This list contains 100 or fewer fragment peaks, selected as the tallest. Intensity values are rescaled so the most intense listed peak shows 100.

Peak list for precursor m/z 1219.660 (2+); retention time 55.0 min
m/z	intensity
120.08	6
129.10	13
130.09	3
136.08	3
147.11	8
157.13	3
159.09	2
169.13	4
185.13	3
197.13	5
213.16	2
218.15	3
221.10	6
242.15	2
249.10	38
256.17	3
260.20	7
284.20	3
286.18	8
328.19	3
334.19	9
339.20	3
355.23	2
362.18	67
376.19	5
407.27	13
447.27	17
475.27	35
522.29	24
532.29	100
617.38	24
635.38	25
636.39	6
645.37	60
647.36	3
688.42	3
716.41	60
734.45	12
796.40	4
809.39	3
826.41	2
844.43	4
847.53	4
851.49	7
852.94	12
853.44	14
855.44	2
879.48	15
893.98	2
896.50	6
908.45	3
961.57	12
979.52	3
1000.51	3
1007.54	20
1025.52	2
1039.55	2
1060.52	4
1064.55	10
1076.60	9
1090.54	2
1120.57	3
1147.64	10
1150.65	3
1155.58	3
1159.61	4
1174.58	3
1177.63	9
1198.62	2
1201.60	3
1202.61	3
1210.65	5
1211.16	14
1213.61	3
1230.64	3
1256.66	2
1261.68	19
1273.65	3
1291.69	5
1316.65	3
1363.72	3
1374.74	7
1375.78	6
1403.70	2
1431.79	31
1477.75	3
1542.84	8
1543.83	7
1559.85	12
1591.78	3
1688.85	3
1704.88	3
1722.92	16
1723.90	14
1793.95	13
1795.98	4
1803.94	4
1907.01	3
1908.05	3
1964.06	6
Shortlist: {"[Gln->pyro-Glu]-QHLLGLAYQGLNADNLVIDFIK": "99%"}
PTMs: cyclisation to pyroglutamate on the N-terminus
Theoretical neutral mass: 2437.3005 Da
Explained intensity: 82%
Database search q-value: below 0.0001
Organism: Methanococcus maripaludis
Explained peaks: 532.29 b5, 362.18 b3, 645.37 b6, 716.41 b7, 249.10 b2, 475.27 b4, 1431.79 y13, 635.38 y5, 617.38 a6, 522.29 y4, 1007.54 b9, 1261.68 y11, 447.27 a4, 1722.92 y15, 879.48 b8, 1211.16 p-NH3++, 853.44 y15-NH3++, 129.10 y1-H2O, 407.27 y3, 1793.95 y16, 961.57 y8, 1559.85 y14, 734.45 y6, 852.94 b16++, 1064.55 b10, 1147.64 y10, 1076.60 y9, 1177.63 b11, 334.19 a3, 147.11 y1, 260.20 y2, 221.10 a2, 120.08 immonium F, 1964.06 y18, 376.19 IDF internal, 1291.69 b12, 1210.65 p-H2O++, 796.40 b15++, 847.53 y7, 844.43 b16-NH3++, 1803.94 b17, 130.09 y1-NH3, 1477.75 b14, 185.13 LA internal, 328.19 VID internal, 1704.88 b16, 688.42 a7, 136.08 immonium Y, 157.13 LA-CO internal, 284.20 LLG internal, 1591.78 b15, 242.15 GLA internal, 213.16 LV internal, 355.23 LGLA internal

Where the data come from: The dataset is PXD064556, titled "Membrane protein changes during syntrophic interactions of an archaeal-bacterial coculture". The study covers Nitratidesulfovibrio vulgaris str. Hildenborough and Methanococcus maripaludis S2. Sample details: treatment: monoculture; material: whole cells; medium: CCMA medium, anaerobic, 37 °C; time: stationary phase. Proteolytic enzyme: trypsin. Acquired on Orbitrap Exploris 480 with HCD.